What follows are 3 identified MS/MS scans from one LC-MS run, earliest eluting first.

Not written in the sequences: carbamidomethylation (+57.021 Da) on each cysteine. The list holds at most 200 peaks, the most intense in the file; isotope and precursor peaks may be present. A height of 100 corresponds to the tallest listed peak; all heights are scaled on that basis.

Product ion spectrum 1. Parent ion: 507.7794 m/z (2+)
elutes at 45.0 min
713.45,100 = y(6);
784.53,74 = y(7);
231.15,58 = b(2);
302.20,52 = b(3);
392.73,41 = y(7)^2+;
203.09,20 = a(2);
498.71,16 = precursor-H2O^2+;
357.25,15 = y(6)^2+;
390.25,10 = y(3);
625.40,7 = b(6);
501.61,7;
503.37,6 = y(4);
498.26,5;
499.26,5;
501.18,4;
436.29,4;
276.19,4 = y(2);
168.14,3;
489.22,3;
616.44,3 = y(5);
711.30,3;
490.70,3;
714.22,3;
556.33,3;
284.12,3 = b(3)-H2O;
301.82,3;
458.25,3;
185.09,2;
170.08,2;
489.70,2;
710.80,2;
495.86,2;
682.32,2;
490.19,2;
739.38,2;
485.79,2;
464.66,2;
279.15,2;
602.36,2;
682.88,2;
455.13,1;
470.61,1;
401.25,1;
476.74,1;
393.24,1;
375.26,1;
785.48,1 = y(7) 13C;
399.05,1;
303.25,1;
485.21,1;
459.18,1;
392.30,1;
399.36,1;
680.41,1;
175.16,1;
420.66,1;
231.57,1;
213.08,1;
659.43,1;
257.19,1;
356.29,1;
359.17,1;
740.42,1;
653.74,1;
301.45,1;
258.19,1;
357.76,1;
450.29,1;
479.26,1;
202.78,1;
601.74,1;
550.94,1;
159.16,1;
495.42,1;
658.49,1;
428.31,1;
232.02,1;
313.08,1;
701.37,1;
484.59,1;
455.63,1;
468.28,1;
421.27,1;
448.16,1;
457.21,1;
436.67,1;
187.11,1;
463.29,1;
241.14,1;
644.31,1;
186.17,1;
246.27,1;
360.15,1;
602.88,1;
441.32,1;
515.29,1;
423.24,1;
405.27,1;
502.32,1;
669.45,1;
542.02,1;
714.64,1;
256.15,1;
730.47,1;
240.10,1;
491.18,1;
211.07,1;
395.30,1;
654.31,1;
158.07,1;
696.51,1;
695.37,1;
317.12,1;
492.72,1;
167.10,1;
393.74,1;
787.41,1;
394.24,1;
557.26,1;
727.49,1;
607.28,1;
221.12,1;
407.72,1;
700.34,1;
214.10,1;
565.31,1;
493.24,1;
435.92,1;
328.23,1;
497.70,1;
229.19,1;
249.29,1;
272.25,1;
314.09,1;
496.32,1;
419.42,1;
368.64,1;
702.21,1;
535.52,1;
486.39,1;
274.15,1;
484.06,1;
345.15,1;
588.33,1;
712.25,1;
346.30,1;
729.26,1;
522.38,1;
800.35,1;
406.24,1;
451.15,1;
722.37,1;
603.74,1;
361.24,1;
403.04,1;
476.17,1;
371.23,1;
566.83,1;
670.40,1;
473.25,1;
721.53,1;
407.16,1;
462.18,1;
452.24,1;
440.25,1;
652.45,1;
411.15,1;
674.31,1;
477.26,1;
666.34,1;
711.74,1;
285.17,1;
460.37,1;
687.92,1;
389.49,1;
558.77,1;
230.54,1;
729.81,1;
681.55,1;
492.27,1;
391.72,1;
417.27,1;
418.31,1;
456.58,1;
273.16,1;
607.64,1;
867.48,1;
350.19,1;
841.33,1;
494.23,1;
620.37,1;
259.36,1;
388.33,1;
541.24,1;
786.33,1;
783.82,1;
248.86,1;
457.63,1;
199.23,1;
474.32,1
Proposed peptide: TEAPLLNTR (confident)
Calculated mass: 1013.5506 Da; Precursor error: -6.2 ppm

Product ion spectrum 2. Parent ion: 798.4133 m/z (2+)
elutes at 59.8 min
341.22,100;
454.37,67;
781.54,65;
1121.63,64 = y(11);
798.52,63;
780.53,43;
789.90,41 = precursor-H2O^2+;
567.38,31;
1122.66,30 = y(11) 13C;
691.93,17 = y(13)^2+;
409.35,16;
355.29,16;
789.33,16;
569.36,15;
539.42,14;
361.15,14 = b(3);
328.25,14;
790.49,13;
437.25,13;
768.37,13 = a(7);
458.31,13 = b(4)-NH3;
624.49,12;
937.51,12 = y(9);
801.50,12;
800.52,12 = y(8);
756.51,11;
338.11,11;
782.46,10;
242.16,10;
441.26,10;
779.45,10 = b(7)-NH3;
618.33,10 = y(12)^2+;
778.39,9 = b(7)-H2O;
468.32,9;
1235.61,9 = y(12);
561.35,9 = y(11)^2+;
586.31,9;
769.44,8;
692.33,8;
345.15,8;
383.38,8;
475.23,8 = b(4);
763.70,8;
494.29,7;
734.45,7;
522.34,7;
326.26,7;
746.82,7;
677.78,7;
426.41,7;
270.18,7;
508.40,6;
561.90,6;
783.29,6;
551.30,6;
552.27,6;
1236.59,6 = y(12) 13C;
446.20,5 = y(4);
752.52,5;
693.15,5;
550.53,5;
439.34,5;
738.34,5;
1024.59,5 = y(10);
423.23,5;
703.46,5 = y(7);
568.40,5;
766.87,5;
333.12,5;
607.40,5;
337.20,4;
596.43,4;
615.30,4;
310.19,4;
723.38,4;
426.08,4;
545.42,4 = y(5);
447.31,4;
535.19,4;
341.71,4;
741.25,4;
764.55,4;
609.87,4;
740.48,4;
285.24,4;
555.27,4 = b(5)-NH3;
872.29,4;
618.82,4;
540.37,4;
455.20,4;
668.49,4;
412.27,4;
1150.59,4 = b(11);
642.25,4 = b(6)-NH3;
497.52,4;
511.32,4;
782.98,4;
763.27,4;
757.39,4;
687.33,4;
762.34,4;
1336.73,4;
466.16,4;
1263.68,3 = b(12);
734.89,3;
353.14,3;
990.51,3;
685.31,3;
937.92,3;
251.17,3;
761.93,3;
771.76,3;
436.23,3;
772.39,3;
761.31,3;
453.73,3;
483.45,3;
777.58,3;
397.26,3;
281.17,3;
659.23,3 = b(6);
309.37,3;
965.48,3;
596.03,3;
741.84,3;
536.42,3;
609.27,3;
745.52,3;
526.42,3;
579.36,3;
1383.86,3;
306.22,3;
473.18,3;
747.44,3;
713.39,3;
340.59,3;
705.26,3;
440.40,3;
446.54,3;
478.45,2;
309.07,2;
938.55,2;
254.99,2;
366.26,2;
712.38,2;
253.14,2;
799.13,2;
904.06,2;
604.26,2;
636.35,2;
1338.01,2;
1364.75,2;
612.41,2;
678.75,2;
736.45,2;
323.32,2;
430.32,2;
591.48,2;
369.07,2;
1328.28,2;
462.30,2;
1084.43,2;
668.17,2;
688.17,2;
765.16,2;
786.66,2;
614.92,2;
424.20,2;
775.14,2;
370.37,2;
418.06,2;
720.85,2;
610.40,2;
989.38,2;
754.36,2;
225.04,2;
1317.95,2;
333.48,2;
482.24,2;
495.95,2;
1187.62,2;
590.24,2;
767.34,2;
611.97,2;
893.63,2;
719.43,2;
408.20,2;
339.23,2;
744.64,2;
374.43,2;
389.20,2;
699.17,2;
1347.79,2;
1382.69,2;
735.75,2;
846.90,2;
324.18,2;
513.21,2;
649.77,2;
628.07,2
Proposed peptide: NVFNPSHPGTVITGR (confident)
Calculated mass: 1594.8216 Da; Precursor error: -6.0 ppm

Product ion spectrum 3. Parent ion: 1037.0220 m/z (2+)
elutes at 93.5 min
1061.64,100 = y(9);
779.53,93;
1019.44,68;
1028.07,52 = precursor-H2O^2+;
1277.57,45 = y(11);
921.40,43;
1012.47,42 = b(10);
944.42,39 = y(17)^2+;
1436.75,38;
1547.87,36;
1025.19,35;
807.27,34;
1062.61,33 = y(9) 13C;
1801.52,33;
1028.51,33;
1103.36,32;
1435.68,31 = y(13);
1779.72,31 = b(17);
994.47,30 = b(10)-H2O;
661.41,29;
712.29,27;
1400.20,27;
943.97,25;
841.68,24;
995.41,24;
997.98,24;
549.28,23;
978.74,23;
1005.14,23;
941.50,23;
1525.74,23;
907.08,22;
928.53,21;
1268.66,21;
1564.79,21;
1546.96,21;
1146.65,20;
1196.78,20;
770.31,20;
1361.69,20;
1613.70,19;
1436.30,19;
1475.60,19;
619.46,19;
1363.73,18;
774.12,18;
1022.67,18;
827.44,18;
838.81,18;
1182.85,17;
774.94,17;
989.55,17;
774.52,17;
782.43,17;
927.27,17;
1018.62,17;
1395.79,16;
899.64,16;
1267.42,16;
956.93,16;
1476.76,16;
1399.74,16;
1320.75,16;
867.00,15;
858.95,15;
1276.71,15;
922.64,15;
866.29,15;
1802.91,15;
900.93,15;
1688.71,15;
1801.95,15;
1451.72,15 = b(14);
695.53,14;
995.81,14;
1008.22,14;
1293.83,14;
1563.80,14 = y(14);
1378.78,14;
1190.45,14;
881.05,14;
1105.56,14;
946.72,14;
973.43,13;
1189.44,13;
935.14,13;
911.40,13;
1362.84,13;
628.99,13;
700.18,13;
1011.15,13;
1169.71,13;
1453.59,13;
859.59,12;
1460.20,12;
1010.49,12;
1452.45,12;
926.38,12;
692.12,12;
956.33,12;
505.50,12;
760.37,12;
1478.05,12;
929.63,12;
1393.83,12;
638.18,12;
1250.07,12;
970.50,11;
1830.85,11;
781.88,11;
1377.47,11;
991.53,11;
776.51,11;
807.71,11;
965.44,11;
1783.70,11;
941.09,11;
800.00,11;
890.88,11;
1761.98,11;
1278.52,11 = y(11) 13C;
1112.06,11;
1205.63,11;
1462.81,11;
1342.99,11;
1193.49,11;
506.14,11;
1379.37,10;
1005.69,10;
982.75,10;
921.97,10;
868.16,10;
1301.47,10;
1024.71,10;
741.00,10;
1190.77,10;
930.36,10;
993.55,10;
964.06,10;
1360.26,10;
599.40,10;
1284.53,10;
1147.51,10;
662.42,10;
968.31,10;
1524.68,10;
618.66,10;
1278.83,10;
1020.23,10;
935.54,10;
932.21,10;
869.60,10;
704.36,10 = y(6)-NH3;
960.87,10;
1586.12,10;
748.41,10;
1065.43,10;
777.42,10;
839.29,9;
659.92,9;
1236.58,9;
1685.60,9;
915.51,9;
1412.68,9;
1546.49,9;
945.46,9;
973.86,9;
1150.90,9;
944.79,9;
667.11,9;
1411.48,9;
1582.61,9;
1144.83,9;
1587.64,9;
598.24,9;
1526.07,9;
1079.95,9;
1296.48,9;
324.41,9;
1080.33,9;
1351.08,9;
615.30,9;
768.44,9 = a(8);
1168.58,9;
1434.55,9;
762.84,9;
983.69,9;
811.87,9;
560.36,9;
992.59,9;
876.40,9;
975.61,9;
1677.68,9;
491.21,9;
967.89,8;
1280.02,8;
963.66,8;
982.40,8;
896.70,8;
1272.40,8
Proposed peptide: GEPLLQGTSEPDQVNTIFK (confident)
Calculated mass: 2072.0426 Da; Precursor error: -6.3 ppm

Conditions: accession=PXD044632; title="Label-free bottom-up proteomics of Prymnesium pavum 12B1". Organism(s): Prymnesium parvum. Bottom-up label-free proteomics of the haptophyte alga Prymnesium parvum strain 12B1, aimed at finding tryptic peptides that confirm expression of the putative giant PKZILLA polyketide synthase proteins. One cell pellet was digested and injected three times as technical replicates. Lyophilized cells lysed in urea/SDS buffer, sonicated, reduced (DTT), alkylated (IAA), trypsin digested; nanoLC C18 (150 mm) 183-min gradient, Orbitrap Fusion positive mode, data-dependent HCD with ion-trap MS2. Experimental condition: strain: 12B1; material: lyophilized cell pellet; extract: tryptic peptides (urea/SDS lysate). The digesting enzyme was trypsin. The fragmentation method was CID, and the measurements were made on Orbitrap Fusion. Fragment m/z values are accurate only to about 0.5.